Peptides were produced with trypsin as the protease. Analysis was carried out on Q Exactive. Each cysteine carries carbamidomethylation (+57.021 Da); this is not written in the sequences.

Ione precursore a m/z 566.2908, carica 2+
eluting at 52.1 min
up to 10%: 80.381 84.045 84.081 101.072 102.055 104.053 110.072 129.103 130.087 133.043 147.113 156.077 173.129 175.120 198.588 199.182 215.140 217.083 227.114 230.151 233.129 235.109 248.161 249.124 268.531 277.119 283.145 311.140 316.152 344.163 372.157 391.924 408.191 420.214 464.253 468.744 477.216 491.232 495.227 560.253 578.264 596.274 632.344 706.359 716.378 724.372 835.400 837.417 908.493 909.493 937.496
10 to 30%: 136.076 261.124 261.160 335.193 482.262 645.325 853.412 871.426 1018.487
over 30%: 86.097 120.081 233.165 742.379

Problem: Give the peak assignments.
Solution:
- y1 +K, 147.113
- y2 +T, 248.161
- y3 +S, 335.193
- y4 +F, 482.262
- y5 +Y, 645.325
- y6 +P, 742.379
- y7 +E, 871.426
- y8 +F, 1018.487
- b2 +IF, 261.160
- y1-H2O, 129.103
- y1-NH3, 130.087
- y2-H2O, 230.151
- y4-H2O, 464.253
- y6-H2O, 724.372
- y7-H2O, 853.412
- a2, 233.165
- internal PY-CO, 233.129
- internal FS, 235.109
- internal FE-CO, 249.124
- internal PY, 261.124
- internal FE, 277.119
- internal YF-CO, 283.145
- internal YF, 311.140
- internal PYF, 408.191
- internal PYFS, 495.227
- internal PYFST, 596.274
- immonium E-H2O, 84.045
- immonium K-NH3, 84.081
- immonium L/I, 86.097
- immonium E, 102.055
- immonium F, 120.081
- immonium Y, 136.076

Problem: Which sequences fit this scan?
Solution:
#1 IFEPYFSTK | 0.99

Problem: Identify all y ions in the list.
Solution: y1, y2, y3, y4, y5, y6, y7 and y8.